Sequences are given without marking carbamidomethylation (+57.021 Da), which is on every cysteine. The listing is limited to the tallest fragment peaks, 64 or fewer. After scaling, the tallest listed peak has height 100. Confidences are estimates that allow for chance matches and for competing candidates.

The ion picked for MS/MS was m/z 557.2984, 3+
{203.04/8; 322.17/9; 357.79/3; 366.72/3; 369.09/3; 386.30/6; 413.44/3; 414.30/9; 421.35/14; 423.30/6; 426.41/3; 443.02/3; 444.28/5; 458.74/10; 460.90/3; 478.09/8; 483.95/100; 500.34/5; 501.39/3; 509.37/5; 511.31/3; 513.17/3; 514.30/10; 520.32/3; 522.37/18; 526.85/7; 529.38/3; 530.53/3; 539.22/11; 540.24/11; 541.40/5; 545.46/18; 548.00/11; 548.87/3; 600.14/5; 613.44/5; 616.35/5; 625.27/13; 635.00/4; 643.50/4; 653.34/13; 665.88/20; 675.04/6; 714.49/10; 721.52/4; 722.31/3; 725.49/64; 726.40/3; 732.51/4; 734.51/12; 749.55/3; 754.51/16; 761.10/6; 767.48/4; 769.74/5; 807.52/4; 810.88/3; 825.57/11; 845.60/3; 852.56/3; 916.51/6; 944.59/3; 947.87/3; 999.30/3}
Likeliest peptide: MAPFIATLATMTVFR
Estimated confidence: 99%
Modified residues: none
Formula: C77H124N18O19S2
Monoisotopic mass: 1668.8732 Da
Backbone bonds with an ion: 9 of 14
Source protein: Ribose import permease protein RbsC (rbsC, P36948)
Neutral mass: 1668.873 Da
Residues whose order the peaks leave open: M1-A2, P3-A6, F14-R15
Ions assigned: {"y2": 322.17, "y3": 421.35, "y4": 522.37, "y5": 653.34, "y6": 754.51, "y7": 825.57, "y7^2": 413.44, "y9^2": 520.32, "y13^2": 734.51, "b2": 203.04, "b7": 732.51, "b8": 845.60, "b8^2": 423.30, "b9": 916.51, "b9^2": 458.74, "b10^2": 509.37, "b12^2": 625.27, "y13-18^2": 725.49, "b6-18": 613.44, "b7-18": 714.49, "b8-18^2": 414.30, "b13-18^2": 665.88}

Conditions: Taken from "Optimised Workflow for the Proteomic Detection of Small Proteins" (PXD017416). The sample comes from Bacillus subtilis subsp. subtilis str. 168. Sample details: strain: 168 trp+; material: cells; extract: trypsin digest; method: LTQ Orbitrap Elite, CID. Protein digestion was performed with trypsin. Fragmented using CID. Fragment masses are of low resolution, good to about 0.5 m/z.